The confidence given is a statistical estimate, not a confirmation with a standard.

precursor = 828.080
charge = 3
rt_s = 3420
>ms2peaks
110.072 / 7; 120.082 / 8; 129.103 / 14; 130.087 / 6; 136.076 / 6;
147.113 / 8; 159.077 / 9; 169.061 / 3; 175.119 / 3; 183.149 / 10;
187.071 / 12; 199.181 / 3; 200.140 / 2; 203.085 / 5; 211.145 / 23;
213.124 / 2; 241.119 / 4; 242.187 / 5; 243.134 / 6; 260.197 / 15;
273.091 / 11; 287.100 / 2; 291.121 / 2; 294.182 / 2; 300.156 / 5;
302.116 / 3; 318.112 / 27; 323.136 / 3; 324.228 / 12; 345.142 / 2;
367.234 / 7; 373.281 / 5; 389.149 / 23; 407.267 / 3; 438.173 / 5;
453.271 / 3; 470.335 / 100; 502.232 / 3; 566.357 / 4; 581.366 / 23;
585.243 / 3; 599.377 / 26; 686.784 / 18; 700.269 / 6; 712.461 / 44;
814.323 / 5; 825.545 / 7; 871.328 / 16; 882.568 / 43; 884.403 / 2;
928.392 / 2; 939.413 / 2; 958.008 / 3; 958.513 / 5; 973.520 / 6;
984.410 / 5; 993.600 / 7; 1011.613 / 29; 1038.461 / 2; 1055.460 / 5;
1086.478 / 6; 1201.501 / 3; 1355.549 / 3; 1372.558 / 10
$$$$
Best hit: DAMALGNHEFDNGVEGLIEPLLK (99%)
Mods: none
Theoretical neutral mass: 2481.2210 Da
Matched intensity: 81%
Neutral mass: 2481.218 Da
Order taken from the database: D1-A2, G6-F10, N12-G13
Assignments: y4 at 470.335, y6 at 712.461, y8 at 882.568, y9 at 1011.613, b3 at 318.112, y5 at 599.377, b4 at 389.149, int. PL at 211.145, y5-18 at 581.366, b13^2 at 686.784, y2 at 260.197, y1-18 at 129.103, b2 at 187.071, int. PLL at 324.228, int. PL-28 at 183.149, b13 at 1372.558, a2 at 159.077, y1 at 147.113, immonium F at 120.082, immonium H at 110.072, y9-18 at 993.600, y7 at 825.545, y1-17 at 130.087, b10 at 1086.478, int. IE at 243.134, int. GNHE at 438.173, y2-18 at 242.187, int. EGL at 300.156, y3 at 373.281, int. AM at 203.085, int. LIEP at 453.271, b11 at 1201.501, b2-18 at 169.061, b5 at 502.232, int. DNG at 287.100

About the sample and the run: Organism of origin: Homo sapiens. The method of fragmentation was HCD.